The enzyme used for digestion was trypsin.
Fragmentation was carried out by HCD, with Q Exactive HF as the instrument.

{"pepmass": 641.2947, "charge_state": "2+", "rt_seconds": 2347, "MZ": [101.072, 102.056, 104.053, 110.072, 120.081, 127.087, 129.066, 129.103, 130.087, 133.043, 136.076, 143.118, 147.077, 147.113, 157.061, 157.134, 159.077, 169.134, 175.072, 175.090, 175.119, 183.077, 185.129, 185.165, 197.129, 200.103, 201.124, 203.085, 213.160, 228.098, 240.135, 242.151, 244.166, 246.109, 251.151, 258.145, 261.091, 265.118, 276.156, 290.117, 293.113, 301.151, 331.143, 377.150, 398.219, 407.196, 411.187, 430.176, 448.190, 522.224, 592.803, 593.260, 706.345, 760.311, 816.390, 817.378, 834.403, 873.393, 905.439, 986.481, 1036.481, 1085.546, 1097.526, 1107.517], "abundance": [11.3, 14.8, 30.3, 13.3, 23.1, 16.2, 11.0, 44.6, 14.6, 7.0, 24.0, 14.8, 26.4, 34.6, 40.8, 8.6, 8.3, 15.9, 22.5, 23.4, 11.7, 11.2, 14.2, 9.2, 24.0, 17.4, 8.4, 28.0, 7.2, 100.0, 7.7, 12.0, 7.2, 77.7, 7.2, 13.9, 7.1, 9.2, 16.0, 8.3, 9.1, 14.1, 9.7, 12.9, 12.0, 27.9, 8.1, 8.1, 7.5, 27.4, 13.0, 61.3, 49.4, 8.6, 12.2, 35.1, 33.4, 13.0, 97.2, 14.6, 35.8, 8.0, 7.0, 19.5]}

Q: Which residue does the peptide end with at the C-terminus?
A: Lysine, written K.

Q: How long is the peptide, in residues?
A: Residue count: 12.

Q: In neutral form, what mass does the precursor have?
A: That works out to 1280.575 Da: (m/z − 1.00728) × 2.

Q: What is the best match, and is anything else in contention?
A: SSAMAQIADMEK - firm

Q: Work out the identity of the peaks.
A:
immonium Q 101.072
immonium E 102.056
immonium M 104.053
y1-18 129.103
y1-17 130.087
a2 147.077
y1 147.113
b2-18 157.061
int. IA-28 157.134
int. SA 159.077
b2 175.072
int. AM-28 175.090
int. IA 185.129
int. AQ 200.103
int. AM 203.085
b3-18 228.098
int. QI 242.151
b3 246.109
y2-18 258.145
int. ME 261.091
y2 276.156
int. SAM 290.117
int. MAQ 331.143
b4 377.150
y3 407.196
b5-18 430.176
b5 448.190
y4 522.224
y5 593.260
y6 706.345
y7-18 816.390
y7-17 817.378
y7 834.403
y8 905.439
y9 1036.481
y10 1107.517